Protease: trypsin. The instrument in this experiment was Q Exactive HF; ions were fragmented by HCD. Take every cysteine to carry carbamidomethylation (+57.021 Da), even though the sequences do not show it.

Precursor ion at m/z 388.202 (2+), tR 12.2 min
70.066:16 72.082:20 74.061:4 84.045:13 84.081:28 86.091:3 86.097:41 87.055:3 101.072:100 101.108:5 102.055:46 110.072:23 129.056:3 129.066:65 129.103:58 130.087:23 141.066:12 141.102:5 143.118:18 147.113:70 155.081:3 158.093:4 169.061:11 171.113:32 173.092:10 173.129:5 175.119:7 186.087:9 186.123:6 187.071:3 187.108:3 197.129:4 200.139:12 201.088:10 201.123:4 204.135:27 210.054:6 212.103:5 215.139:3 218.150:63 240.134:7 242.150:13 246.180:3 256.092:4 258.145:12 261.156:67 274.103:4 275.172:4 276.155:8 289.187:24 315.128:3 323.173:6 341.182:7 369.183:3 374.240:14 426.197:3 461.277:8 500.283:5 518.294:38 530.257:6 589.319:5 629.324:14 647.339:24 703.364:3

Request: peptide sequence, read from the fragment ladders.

The neutral mass of the precursor (m/z 388.202, 2+) is 774.389 Da.

y fragments, read from the C-terminus, starting with one water and one proton (19.018):
y1 147.113: +128.095 = K
y2 204.135: +57.022 = G
y3 261.156: +57.021 = G
y4 374.240: +113.084 = L/I
y5 461.277: +87.037 = S
y6 518.294: +57.017 = G
y7 647.339: +129.045 = E
The whole peptide (MH+) lies 128.06 above the last y ion, matching possibly Q, or A + G

We read the b series from the N-terminus, starting from a proton (1.007):
b? 129.066: +128.059 = possibly Q, or A + G
b? 315.128: +186.062 = possibly W, or A + D, or E + G

Result: [128.059 Da]EGSLGGK, incomplete where a mass is shown. Any L could be I.

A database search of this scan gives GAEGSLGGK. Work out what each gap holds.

128.059: GA, 128.059 by calculation
Calculated mass 774.387 Da; observed 774.389 Da.

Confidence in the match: very high, 99%
Annotation: 101.072 a2; 147.113 y1; 261.156 y3; 129.066 b2; 129.103 y1-H2O; 102.055 imm E; 86.097 imm L/I; 518.294 y6; 171.113 internal LG; 84.081 imm K-NH3; 204.135 y2; 647.339 y7; 130.087 y1-NH3; 143.118 internal LG-CO; 629.324 y7-H2O; 374.240 y4; 84.045 imm E-H2O; 258.145 internal GSL; 169.061 internal EG-H2O; 173.092 internal AE-CO; 201.088 internal AE; 461.277 y5; 240.134 internal GSL-H2O; 186.123 y2-H2O; 500.283 y6-H2O; 173.129 internal SL-CO; 101.108 imm K; 256.092 internal EGS-H2O; 201.123 internal SL; 274.103 internal EGS; 187.108 y2-NH3; 315.128 b4; 187.071 internal EG